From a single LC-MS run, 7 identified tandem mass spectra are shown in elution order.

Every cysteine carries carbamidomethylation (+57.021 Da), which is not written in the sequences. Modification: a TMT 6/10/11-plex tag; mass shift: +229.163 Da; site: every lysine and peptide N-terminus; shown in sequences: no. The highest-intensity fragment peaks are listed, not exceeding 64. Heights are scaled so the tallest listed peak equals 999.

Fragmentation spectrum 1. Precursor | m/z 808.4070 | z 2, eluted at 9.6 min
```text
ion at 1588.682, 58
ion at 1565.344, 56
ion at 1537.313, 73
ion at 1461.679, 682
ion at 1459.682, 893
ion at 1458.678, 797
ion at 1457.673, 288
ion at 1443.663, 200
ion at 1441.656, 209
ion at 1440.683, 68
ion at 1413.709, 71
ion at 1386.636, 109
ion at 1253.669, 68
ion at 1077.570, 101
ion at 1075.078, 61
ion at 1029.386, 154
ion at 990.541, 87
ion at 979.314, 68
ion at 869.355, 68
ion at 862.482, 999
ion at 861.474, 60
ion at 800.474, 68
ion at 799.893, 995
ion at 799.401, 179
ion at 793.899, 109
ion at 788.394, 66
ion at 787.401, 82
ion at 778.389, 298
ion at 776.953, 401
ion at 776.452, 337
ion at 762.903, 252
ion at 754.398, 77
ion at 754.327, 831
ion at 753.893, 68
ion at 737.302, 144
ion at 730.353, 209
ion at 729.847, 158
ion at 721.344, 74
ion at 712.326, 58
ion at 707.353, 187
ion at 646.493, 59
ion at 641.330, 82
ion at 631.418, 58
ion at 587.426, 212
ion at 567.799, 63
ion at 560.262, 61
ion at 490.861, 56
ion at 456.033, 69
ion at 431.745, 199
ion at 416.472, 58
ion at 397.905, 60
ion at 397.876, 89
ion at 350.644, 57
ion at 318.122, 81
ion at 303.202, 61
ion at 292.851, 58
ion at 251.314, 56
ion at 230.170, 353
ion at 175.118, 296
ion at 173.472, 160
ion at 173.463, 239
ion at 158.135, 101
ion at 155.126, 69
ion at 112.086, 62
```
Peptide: KCDQSGFCR [confident]
Theoretical neutral mass: 1614.8012 Da
Precursor mass error: -1.1 ppm
Intensity explained: 38%
Backbone bonds with an ion: 8 of 8
Source protein: alpha-glucosidase (CTHT_0064960, G0SG42)
Taxon: Chaetomium thermophilum
Precursor neutral mass: 1614.799 Da
Residues whose order the peaks leave open: none
Fragment assignments:
```text
ion at 1588.682, 58 ?
ion at 1565.344, 56 ?
ion at 1537.313, 73 ?
ion at 1461.679, 682 ?
ion at 1459.682, 893 ?
ion at 1458.678, 797 ?
ion at 1457.673, 288 ?
ion at 1443.663, 200 ?
ion at 1441.656, 209 ?
ion at 1440.683, 68 ?
ion at 1413.709, 71 ?
ion at 1386.636, 109 ?
ion at 1253.669, 68 ?
ion at 1077.570, 101 b5
ion at 1075.078, 61 ?
ion at 1029.386, 154 y8
ion at 990.541, 87 b4
ion at 979.314, 68 ?
ion at 869.355, 68 y7
ion at 862.482, 999 b3
ion at 861.474, 60 ?
ion at 800.474, 68 ?
ion at 799.893, 995 prec-NH3++
ion at 799.401, 179 prec-H2O++
ion at 793.899, 109 ?
ion at 788.394, 66 ?
ion at 787.401, 82 ?
ion at 778.389, 298 ?
ion at 776.953, 401 ?
ion at 776.452, 337 ?
ion at 762.903, 252 ?
ion at 754.398, 77 ?
ion at 754.327, 831 y6
ion at 753.893, 68 ?
ion at 737.302, 144 y6-NH3
ion at 730.353, 209 ?
ion at 729.847, 158 ?
ion at 721.344, 74 b8++
ion at 712.326, 58 ?
ion at 707.353, 187 ?
ion at 646.493, 59 ?
ion at 641.330, 82 b7++
ion at 631.418, 58 ?
ion at 587.426, 212 b1
ion at 567.799, 63 b6++
ion at 560.262, 61 ?
ion at 490.861, 56 ?
ion at 456.033, 69 ?
ion at 431.745, 199 ?
ion at 416.472, 58 ?
ion at 397.905, 60 ?
ion at 397.876, 89 ?
ion at 350.644, 57 ?
ion at 318.122, 81 y2-NH3
ion at 303.202, 61 ?
ion at 292.851, 58 ?
ion at 251.314, 56 ?
ion at 230.170, 353 cleaved tag
ion at 175.118, 296 y1
ion at 173.472, 160 ?
ion at 173.463, 239 ?
ion at 158.135, 101 ?
ion at 155.126, 69 ?
ion at 112.086, 62 R-NH3 immonium
```

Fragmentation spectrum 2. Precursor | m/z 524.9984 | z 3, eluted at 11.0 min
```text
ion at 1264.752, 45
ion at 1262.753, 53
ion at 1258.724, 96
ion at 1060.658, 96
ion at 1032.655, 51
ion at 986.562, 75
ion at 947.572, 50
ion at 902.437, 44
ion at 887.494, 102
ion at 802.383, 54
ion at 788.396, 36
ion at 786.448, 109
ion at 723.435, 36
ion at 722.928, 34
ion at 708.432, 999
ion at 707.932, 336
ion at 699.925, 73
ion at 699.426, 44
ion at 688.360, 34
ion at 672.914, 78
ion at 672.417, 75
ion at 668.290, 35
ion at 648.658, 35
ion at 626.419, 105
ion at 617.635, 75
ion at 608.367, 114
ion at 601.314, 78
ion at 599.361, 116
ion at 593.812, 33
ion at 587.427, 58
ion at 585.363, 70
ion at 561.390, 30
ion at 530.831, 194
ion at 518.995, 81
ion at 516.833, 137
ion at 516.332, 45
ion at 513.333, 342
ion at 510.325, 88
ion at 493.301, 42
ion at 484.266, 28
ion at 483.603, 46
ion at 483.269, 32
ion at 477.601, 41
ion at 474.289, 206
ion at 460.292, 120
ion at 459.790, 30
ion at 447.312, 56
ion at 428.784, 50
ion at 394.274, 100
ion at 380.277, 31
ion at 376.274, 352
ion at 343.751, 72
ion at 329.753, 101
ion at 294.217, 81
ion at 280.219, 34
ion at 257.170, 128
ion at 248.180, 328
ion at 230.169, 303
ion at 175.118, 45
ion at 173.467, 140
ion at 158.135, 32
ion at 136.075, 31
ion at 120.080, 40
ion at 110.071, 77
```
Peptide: KVTCIHK [confident]
Theoretical neutral mass: 1571.9790 Da
Precursor mass error: -3.6 ppm
Intensity explained: 40%
Backbone bonds with an ion: 6 of 6
Source protein: Isocitrate dehydrogenase [NAD] subunit 1, mitochondrial (CTHT_0055800, G0SC38)
Taxon: Chaetomium thermophilum
Precursor neutral mass: 1571.973 Da
Residues whose order the peaks leave open: none
Fragment assignments:
```text
ion at 1264.752, 45 ?
ion at 1262.753, 53 ?
ion at 1258.724, 96 ?
ion at 1060.658, 96 b5
ion at 1032.655, 51 a5
ion at 986.562, 75 y6
ion at 947.572, 50 b4
ion at 902.437, 44 ?
ion at 887.494, 102 y5
ion at 802.383, 54 ?
ion at 788.396, 36 ?
ion at 786.448, 109 y4
ion at 723.435, 36 ?
ion at 722.928, 34 ?
ion at 708.432, 999 ?
ion at 707.932, 336 ?
ion at 699.925, 73 ?
ion at 699.426, 44 ?
ion at 688.360, 34 ?
ion at 672.914, 78 ?
ion at 672.417, 75 ?
ion at 668.290, 35 ?
ion at 648.658, 35 ?
ion at 626.419, 105 y3
ion at 617.635, 75 ?
ion at 608.367, 114 ?
ion at 601.314, 78 ?
ion at 599.361, 116 b6++
ion at 593.812, 33 ?
ion at 587.427, 58 b1
ion at 585.363, 70 ?
ion at 561.390, 30 ?
ion at 530.831, 194 b5++
ion at 518.995, 81 prec-H2O+++
ion at 516.833, 137 ?
ion at 516.332, 45 ?
ion at 513.333, 342 y2
ion at 510.325, 88 ?
ion at 493.301, 42 ?
ion at 484.266, 28 ?
ion at 483.603, 46 ?
ion at 483.269, 32 ?
ion at 477.601, 41 ?
ion at 474.289, 206 b4++
ion at 460.292, 120 ?
ion at 459.790, 30 ?
ion at 447.312, 56 ?
ion at 428.784, 50 ?
ion at 394.274, 100 b3++
ion at 380.277, 31 ?
ion at 376.274, 352 y1
ion at 343.751, 72 b2++
ion at 329.753, 101 ?
ion at 294.217, 81 b1++
ion at 280.219, 34 ?
ion at 257.170, 128 y2++
ion at 248.180, 328 ?
ion at 230.169, 303 cleaved tag
ion at 175.118, 45 ?
ion at 173.467, 140 ?
ion at 158.135, 32 ?
ion at 136.075, 31 ?
ion at 120.080, 40 ?
ion at 110.071, 77 H immonium
```

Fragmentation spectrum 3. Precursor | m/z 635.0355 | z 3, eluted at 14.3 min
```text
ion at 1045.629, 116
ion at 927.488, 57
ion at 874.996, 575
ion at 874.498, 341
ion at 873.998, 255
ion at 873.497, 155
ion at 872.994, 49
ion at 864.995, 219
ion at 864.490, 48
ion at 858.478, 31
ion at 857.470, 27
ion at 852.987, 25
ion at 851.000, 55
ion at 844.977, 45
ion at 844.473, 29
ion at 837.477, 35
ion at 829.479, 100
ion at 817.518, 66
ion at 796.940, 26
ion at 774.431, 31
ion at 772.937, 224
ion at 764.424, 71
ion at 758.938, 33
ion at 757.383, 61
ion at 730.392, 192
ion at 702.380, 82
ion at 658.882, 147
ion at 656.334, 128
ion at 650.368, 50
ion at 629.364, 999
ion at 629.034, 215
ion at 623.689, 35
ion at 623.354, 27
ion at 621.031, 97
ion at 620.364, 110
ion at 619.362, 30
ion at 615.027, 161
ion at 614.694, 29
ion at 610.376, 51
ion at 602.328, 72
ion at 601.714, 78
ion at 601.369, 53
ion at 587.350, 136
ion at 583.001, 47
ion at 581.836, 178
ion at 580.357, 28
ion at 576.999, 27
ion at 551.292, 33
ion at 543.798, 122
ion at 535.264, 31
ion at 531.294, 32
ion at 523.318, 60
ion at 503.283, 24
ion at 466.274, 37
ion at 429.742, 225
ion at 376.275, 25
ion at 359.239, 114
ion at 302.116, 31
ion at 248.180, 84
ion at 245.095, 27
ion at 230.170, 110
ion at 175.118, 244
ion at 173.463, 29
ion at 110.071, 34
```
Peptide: KTELDRDVEIAR [confident]
Theoretical neutral mass: 1902.0940 Da
Precursor mass error: -4.9 ppm
Intensity explained: 49%
Backbone bonds with an ion: 7 of 11
Source protein: Band 7 domain-containing protein (CTHT_0019930, G0S372)
Taxon: Chaetomium thermophilum
Precursor neutral mass: 1902.085 Da
Residues whose order the peaks leave open: K1-E3, L4-D5, V8-E9
Fragment assignments:
```text
ion at 1045.629, 116 b5
ion at 927.488, 57 ?
ion at 874.996, 575 ?
ion at 874.498, 341 ?
ion at 873.998, 255 ?
ion at 873.497, 155 ?
ion at 872.994, 49 ?
ion at 864.995, 219 b11++
ion at 864.490, 48 ?
ion at 858.478, 31 y7
ion at 857.470, 27 ?
ion at 852.987, 25 ?
ion at 851.000, 55 ?
ion at 844.977, 45 ?
ion at 844.473, 29 ?
ion at 837.477, 35 ?
ion at 829.479, 100 b10++
ion at 817.518, 66 b3
ion at 796.940, 26 ?
ion at 774.431, 31 ?
ion at 772.937, 224 b9++
ion at 764.424, 71 b9-NH3++
ion at 758.938, 33 ?
ion at 757.383, 61 ?
ion at 730.392, 192 ?
ion at 702.380, 82 y6
ion at 658.882, 147 b7++
ion at 656.334, 128 ?
ion at 650.368, 50 b7-NH3++
ion at 629.364, 999 prec-NH3+++
ion at 629.034, 215 prec-H2O+++
ion at 623.689, 35 ?
ion at 623.354, 27 ?
ion at 621.031, 97 ?
ion at 620.364, 110 ?
ion at 619.362, 30 ?
ion at 615.027, 161 ?
ion at 614.694, 29 ?
ion at 610.376, 51 ?
ion at 602.328, 72 ?
ion at 601.714, 78 ?
ion at 601.369, 53 b6++
ion at 587.350, 136 y5
ion at 583.001, 47 ?
ion at 581.836, 178 ?
ion at 580.357, 28 ?
ion at 576.999, 27 ?
ion at 551.292, 33 ?
ion at 543.798, 122 y9++
ion at 535.264, 31 ?
ion at 531.294, 32 ?
ion at 523.318, 60 b5++
ion at 503.283, 24 ?
ion at 466.274, 37 ?
ion at 429.742, 225 y7++
ion at 376.275, 25 ?
ion at 359.239, 114 y3
ion at 302.116, 31 ?
ion at 248.180, 84 ?
ion at 245.095, 27 ?
ion at 230.170, 110 cleaved tag
ion at 175.118, 244 y1
ion at 173.463, 29 ?
ion at 110.071, 34 ?
```

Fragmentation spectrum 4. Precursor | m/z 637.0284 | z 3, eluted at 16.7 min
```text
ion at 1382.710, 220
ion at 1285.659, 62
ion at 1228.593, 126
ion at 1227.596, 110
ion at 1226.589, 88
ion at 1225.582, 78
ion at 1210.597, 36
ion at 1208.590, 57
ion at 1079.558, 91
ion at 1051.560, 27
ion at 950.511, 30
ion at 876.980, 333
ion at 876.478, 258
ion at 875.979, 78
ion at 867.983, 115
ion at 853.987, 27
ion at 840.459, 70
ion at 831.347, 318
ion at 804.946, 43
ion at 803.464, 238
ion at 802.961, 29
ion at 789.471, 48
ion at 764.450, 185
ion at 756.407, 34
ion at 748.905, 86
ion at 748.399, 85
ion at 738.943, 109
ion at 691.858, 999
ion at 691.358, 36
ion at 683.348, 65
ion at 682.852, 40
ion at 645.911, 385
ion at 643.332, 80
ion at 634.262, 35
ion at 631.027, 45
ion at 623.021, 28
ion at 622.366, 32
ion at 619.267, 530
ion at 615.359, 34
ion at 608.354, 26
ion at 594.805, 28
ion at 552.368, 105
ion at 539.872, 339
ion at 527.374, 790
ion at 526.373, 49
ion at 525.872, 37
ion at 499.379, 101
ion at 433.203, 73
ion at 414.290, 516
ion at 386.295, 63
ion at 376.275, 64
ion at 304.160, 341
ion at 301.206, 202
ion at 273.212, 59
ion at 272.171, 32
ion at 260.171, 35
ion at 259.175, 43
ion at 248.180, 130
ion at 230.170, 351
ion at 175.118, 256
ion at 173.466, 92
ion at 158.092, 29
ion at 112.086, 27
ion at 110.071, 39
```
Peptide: ALIPPKPDGEEER [confident]
Theoretical neutral mass: 1908.0722 Da
Precursor mass error: -4.6 ppm
Intensity explained: 76%
Backbone bonds with an ion: 10 of 12
Source protein: GTPase-activator protein for rho-like GTPases-like protein (CTHT_0057270, G0SCH7)
Taxon: Chaetomium thermophilum
Precursor neutral mass: 1908.063 Da
Residues whose order the peaks leave open: P7-D8, G9-E10
Fragment assignments:
```text
ion at 1382.710, 220 y10
ion at 1285.659, 62 y9
ion at 1228.593, 126 ?
ion at 1227.596, 110 ?
ion at 1226.589, 88 ?
ion at 1225.582, 78 ?
ion at 1210.597, 36 ?
ion at 1208.590, 57 ?
ion at 1079.558, 91 ?
ion at 1051.560, 27 ?
ion at 950.511, 30 ?
ion at 876.980, 333 ?
ion at 876.478, 258 ?
ion at 875.979, 78 ?
ion at 867.983, 115 b12++
ion at 853.987, 27 ?
ion at 840.459, 70 ?
ion at 831.347, 318 y7
ion at 804.946, 43 y12++
ion at 803.464, 238 b11++
ion at 802.961, 29 ?
ion at 789.471, 48 ?
ion at 764.450, 185 internal PPKPD
ion at 756.407, 34 ?
ion at 748.905, 86 y11++ M+1
ion at 748.399, 85 y11++
ion at 738.943, 109 b10++
ion at 691.858, 999 y10++
ion at 691.358, 36 ?
ion at 683.348, 65 y10-NH3++
ion at 682.852, 40 y10-H2O++
ion at 645.911, 385 b8++
ion at 643.332, 80 y9++
ion at 634.262, 35 ?
ion at 631.027, 45 prec-H2O+++
ion at 623.021, 28 ?
ion at 622.366, 32 ?
ion at 619.267, 530 y5
ion at 615.359, 34 ?
ion at 608.354, 26 ?
ion at 594.805, 28 y8++
ion at 552.368, 105 internal PPK
ion at 539.872, 339 b6++
ion at 527.374, 790 b3
ion at 526.373, 49 ?
ion at 525.872, 37 ?
ion at 499.379, 101 a3
ion at 433.203, 73 y3
ion at 414.290, 516 b2
ion at 386.295, 63 a2
ion at 376.275, 64 ?
ion at 304.160, 341 y2
ion at 301.206, 202 b1
ion at 273.212, 59 a1
ion at 272.171, 32 ?
ion at 260.171, 35 ?
ion at 259.175, 43 ?
ion at 248.180, 130 ?
ion at 230.170, 351 cleaved tag
ion at 175.118, 256 y1
ion at 173.466, 92 ?
ion at 158.092, 29 y1-NH3
ion at 112.086, 27 R-NH3 immonium
ion at 110.071, 39 ?
```

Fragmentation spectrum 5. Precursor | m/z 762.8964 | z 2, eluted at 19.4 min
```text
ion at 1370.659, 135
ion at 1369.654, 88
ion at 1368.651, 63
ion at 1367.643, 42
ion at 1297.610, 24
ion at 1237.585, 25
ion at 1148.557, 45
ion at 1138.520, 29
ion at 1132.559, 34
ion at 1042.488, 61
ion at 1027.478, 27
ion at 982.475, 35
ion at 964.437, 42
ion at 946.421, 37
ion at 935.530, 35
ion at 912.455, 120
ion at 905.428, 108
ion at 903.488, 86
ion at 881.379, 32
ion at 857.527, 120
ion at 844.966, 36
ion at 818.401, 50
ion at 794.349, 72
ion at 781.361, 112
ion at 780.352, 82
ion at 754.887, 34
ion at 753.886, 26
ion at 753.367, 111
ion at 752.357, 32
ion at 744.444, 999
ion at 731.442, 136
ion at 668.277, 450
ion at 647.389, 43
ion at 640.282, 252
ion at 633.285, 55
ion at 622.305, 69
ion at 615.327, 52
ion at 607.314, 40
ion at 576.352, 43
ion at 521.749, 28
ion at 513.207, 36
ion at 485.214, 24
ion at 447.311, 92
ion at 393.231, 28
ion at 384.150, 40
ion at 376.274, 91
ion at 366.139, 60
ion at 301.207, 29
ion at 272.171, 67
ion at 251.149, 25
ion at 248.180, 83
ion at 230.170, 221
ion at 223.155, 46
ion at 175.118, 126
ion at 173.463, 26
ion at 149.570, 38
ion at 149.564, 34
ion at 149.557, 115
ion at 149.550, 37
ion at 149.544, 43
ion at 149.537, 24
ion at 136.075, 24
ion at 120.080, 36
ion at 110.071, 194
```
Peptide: YNDGDSVSAVLR [fairly confident]
Theoretical neutral mass: 1523.7783 Da
Precursor mass error: -0.0 ppm
Intensity explained: 17%
Backbone bonds with an ion: 7 of 11
Source protein: Zinc transporter (CTHT_0065820, G0SGC4)
Taxon: Chaetomium thermophilum
Precursor neutral mass: 1523.778 Da
Residues whose order the peaks leave open: N2-D3, G4-D5, V7-A9
Fragment assignments:
```text
ion at 1370.659, 135 ?
ion at 1369.654, 88 ?
ion at 1368.651, 63 ?
ion at 1367.643, 42 ?
ion at 1297.610, 24 ?
ion at 1237.585, 25 b10
ion at 1148.557, 45 ?
ion at 1138.520, 29 b9
ion at 1132.559, 34 y11
ion at 1042.488, 61 ?
ion at 1027.478, 27 ?
ion at 982.475, 35 ?
ion at 964.437, 42 ?
ion at 946.421, 37 ?
ion at 935.530, 35 ?
ion at 912.455, 120 ?
ion at 905.428, 108 ?
ion at 903.488, 86 y9
ion at 881.379, 32 b6
ion at 857.527, 120 ?
ion at 844.966, 36 ?
ion at 818.401, 50 ?
ion at 794.349, 72 b5
ion at 781.361, 112 ?
ion at 780.352, 82 ?
ion at 754.887, 34 ?
ion at 753.886, 26 prec-H2O++
ion at 753.367, 111 ?
ion at 752.357, 32 ?
ion at 744.444, 999 ?
ion at 731.442, 136 y7
ion at 668.277, 450 ?
ion at 647.389, 43 ?
ion at 640.282, 252 ?
ion at 633.285, 55 ?
ion at 622.305, 69 b3
ion at 615.327, 52 ?
ion at 607.314, 40 ?
ion at 576.352, 43 ?
ion at 521.749, 28 ?
ion at 513.207, 36 ?
ion at 485.214, 24 ?
ion at 447.311, 92 ?
ion at 393.231, 28 b1
ion at 384.150, 40 ?
ion at 376.274, 91 ?
ion at 366.139, 60 ?
ion at 301.207, 29 ?
ion at 272.171, 67 ?
ion at 251.149, 25 ?
ion at 248.180, 83 ?
ion at 230.170, 221 cleaved tag
ion at 223.155, 46 ?
ion at 175.118, 126 y1
ion at 173.463, 26 ?
ion at 149.570, 38 ?
ion at 149.564, 34 ?
ion at 149.557, 115 ?
ion at 149.550, 37 ?
ion at 149.544, 43 ?
ion at 149.537, 24 ?
ion at 136.075, 24 Y immonium
ion at 120.080, 36 ?
ion at 110.071, 194 ?
```
Further peaks fit a co-eluting peptide: ECNFPSIAVHSGISQEER (3+), giving b3 633.29, b4 780.35, y7 818.40, y8 905.43, b6 964.44, y9 1042.49, b8 1148.56

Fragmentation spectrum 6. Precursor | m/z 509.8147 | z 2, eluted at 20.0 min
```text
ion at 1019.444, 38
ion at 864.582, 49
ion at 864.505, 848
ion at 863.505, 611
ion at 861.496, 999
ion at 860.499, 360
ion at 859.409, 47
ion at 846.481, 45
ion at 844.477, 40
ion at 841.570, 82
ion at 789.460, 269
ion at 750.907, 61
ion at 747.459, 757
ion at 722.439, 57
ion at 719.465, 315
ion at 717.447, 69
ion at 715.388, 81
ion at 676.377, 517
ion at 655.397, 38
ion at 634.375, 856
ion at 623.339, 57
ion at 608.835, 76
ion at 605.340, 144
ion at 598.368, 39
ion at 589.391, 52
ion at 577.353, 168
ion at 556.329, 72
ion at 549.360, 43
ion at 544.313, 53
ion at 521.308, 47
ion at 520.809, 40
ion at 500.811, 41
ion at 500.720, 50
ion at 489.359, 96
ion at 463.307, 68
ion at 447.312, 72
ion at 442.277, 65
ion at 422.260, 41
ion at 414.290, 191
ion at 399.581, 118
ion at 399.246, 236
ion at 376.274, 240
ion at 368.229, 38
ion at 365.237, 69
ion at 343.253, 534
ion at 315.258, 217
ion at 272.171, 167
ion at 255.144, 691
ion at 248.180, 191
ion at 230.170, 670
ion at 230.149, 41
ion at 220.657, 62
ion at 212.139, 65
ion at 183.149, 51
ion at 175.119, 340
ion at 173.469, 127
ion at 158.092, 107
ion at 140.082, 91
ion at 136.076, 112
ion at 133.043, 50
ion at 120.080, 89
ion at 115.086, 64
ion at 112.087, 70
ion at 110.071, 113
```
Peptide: IAYGLPR [confident]
Theoretical neutral mass: 1017.6174 Da
Precursor mass error: -2.5 ppm
Intensity explained: 50%
Backbone bonds with an ion: 6 of 6
Source protein: Short-chain dehydrogenase/reductase-like protein (CTHT_0004550, G0RXW7)
Taxon: Chaetomium thermophilum
Precursor neutral mass: 1017.615 Da
Residues whose order the peaks leave open: none
Fragment assignments:
```text
ion at 1019.444, 38 ?
ion at 864.582, 49 ?
ion at 864.505, 848 ?
ion at 863.505, 611 ?
ion at 861.496, 999 ?
ion at 860.499, 360 ?
ion at 859.409, 47 ?
ion at 846.481, 45 ?
ion at 844.477, 40 ?
ion at 841.570, 82 ?
ion at 789.460, 269 ?
ion at 750.907, 61 ?
ion at 747.459, 757 b5
ion at 722.439, 57 ?
ion at 719.465, 315 a5
ion at 717.447, 69 ?
ion at 715.388, 81 ?
ion at 676.377, 517 y6
ion at 655.397, 38 ?
ion at 634.375, 856 b4
ion at 623.339, 57 ?
ion at 608.835, 76 ?
ion at 605.340, 144 y5
ion at 598.368, 39 ?
ion at 589.391, 52 ?
ion at 577.353, 168 b3
ion at 556.329, 72 ?
ion at 549.360, 43 a3
ion at 544.313, 53 ?
ion at 521.308, 47 ?
ion at 520.809, 40 ?
ion at 500.811, 41 prec-H2O++
ion at 500.720, 50 ?
ion at 489.359, 96 ?
ion at 463.307, 68 ?
ion at 447.312, 72 ?
ion at 442.277, 65 y4
ion at 422.260, 41 ?
ion at 414.290, 191 b2
ion at 399.581, 118 ?
ion at 399.246, 236 ?
ion at 376.274, 240 ?
ion at 368.229, 38 y3-NH3
ion at 365.237, 69 ?
ion at 343.253, 534 b1
ion at 315.258, 217 a1
ion at 272.171, 167 y2
ion at 255.144, 691 y2-NH3
ion at 248.180, 191 ?
ion at 230.170, 670 cleaved tag
ion at 230.149, 41 ?
ion at 220.657, 62 ?
ion at 212.139, 65 ?
ion at 183.149, 51 ?
ion at 175.119, 340 y1
ion at 173.469, 127 ?
ion at 158.092, 107 y1-NH3
ion at 140.082, 91 ?
ion at 136.076, 112 Y immonium
ion at 133.043, 50 ?
ion at 120.080, 89 ?
ion at 115.086, 64 ?
ion at 112.087, 70 R-NH3 immonium
ion at 110.071, 113 ?
```

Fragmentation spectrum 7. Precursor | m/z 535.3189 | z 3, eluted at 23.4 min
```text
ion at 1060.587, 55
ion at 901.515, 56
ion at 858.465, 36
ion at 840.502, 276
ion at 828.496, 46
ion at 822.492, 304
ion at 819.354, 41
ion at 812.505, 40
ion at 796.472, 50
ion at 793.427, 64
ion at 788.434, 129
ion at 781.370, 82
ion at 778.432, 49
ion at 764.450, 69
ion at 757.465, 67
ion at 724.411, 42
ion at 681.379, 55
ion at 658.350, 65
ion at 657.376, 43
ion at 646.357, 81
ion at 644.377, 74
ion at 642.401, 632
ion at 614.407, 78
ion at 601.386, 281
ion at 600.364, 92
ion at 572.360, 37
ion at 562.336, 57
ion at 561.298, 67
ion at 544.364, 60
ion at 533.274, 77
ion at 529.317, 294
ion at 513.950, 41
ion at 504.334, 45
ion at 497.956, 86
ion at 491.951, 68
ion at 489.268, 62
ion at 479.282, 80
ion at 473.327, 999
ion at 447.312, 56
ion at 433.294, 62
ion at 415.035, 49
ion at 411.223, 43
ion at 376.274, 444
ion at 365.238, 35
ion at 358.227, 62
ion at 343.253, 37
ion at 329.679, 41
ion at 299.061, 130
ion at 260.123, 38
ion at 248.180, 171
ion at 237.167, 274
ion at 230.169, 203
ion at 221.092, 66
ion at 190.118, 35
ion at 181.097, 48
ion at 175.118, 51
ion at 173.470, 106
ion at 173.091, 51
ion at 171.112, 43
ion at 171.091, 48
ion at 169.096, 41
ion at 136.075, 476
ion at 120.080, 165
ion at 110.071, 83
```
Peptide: IGELPTYGAPK [confident]
Theoretical neutral mass: 1602.9387 Da
Precursor mass error: -2.4 ppm
Intensity explained: 61%
Backbone bonds with an ion: 8 of 10
Source protein: ER membrane protein complex subunit 1 (CTHT_0014680, G0S1S9)
Taxon: Chaetomium thermophilum
Precursor neutral mass: 1602.935 Da
Residues whose order the peaks leave open: G2-E3, P5-T6
Fragment assignments:
```text
ion at 1060.587, 55 b8
ion at 901.515, 56 ?
ion at 858.465, 36 ?
ion at 840.502, 276 b6
ion at 828.496, 46 ?
ion at 822.492, 304 b6-H2O
ion at 819.354, 41 ?
ion at 812.505, 40 a6
ion at 796.472, 50 ?
ion at 793.427, 64 ?
ion at 788.434, 129 ?
ion at 781.370, 82 ?
ion at 778.432, 49 ?
ion at 764.450, 69 y5
ion at 757.465, 67 ?
ion at 724.411, 42 ?
ion at 681.379, 55 ?
ion at 658.350, 65 ?
ion at 657.376, 43 ?
ion at 646.357, 81 ?
ion at 644.377, 74 ?
ion at 642.401, 632 b4
ion at 614.407, 78 a4
ion at 601.386, 281 y4
ion at 600.364, 92 ?
ion at 572.360, 37 ?
ion at 562.336, 57 ?
ion at 561.298, 67 ?
ion at 544.364, 60 y3
ion at 533.274, 77 ?
ion at 529.317, 294 b3
ion at 513.950, 41 ?
ion at 504.334, 45 ?
ion at 497.956, 86 ?
ion at 491.951, 68 ?
ion at 489.268, 62 ?
ion at 479.282, 80 ?
ion at 473.327, 999 y2
ion at 447.312, 56 ?
ion at 433.294, 62 ?
ion at 415.035, 49 ?
ion at 411.223, 43 ?
ion at 376.274, 444 y1
ion at 365.238, 35 ?
ion at 358.227, 62 ?
ion at 343.253, 37 b1
ion at 329.679, 41 ?
ion at 299.061, 130 ?
ion at 260.123, 38 ?
ion at 248.180, 171 ?
ion at 237.167, 274 y2++
ion at 230.169, 203 cleaved tag
ion at 221.092, 66 internal YG
ion at 190.118, 35 ?
ion at 181.097, 48 ?
ion at 175.118, 51 ?
ion at 173.470, 106 ?
ion at 173.091, 51 ?
ion at 171.112, 43 ?
ion at 171.091, 48 ?
ion at 169.096, 41 internal AP
ion at 136.075, 476 Y immonium
ion at 120.080, 165 ?
ion at 110.071, 83 ?
```

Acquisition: Species: Thermochaetoides thermophila. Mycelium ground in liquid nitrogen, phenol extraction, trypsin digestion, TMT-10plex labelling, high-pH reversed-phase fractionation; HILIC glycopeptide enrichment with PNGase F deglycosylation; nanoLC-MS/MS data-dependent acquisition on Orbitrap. enzyme=trypsin. Instrument: Q Exactive Plus, HCD.